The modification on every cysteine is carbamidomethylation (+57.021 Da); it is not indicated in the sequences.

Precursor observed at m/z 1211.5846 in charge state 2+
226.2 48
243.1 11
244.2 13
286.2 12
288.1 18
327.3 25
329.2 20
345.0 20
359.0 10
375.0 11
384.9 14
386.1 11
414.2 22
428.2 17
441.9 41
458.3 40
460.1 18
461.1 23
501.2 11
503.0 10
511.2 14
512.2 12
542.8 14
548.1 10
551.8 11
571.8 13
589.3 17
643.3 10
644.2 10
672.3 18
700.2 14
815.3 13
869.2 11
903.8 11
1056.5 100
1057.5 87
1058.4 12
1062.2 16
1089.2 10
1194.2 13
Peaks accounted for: 1056.5 is y9 | 226.2 is b3-H2O | 458.3 is y4 | 329.2 is a4 | 288.1 is y2 | 589.3 is y5 | 511.2 is b6-H2O | 244.2 is b3 | 501.2 is a6 | 643.3 is b7
Match: ATALTANQDMFSDPQNQMGIIR
Chance of being right: 0.90
PTMs: none; Precursor error: +5.4 ppm; Share of listed intensity explained: 36%; Bond coverage: 6 of 21; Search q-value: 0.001; From protein: Bacillaene synthase dehydratase PksH (pksH, P40805); Protein positions: 226-247; Organism: Bacillus subtilis; Neutral mass: 2421.155 Da

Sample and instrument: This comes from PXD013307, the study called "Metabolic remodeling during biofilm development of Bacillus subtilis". Derived from Bacillus subtilis subsp. subtilis NCIB 3610 = ATCC 6051 = DSM 10. Experimental condition: strain: NCIB 3610; material: pellicle biofilm cells; time: 28 h. Proteolysis was carried out with trypsin. The spectra were recorded with HCD fragmentation. Expect fragment mass errors of up to 0.5 m/z.